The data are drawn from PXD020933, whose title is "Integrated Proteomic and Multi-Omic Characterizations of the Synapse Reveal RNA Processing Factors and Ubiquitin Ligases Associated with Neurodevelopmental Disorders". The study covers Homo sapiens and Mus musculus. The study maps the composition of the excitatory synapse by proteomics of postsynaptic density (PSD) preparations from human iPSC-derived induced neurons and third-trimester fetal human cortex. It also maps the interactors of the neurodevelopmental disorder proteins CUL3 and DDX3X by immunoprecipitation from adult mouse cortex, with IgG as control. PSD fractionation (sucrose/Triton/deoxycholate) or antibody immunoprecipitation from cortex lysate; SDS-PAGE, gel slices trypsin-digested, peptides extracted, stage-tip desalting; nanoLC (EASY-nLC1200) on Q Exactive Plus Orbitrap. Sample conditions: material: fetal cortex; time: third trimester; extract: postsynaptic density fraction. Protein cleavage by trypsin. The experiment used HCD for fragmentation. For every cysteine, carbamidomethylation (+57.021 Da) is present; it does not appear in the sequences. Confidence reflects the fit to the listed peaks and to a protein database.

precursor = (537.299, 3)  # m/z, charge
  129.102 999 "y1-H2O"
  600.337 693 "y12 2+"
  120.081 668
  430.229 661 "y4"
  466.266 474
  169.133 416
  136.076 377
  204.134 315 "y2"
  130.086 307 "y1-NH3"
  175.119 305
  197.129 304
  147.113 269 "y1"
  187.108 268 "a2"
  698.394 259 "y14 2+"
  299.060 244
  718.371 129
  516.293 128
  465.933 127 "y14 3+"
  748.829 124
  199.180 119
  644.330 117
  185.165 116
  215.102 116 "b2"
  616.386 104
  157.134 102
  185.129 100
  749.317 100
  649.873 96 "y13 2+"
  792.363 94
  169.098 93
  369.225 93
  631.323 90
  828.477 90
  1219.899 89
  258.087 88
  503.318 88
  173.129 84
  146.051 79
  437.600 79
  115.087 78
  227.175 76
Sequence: VDPVSLGKAEAIPEGK
Estimated confidence: 90%
Modified residues: none | Elemental formula: C71H120N18O24 | Explained intensity: 45% | Bond coverage: 6 of 15 | Protein: G protein-regulated inducer of neurite outgrowth 1 (GPRIN1, Q7Z2K8) | Residues: 590-605 | Order not shown by the fragments: V1-D2, S5-I12, P13-E14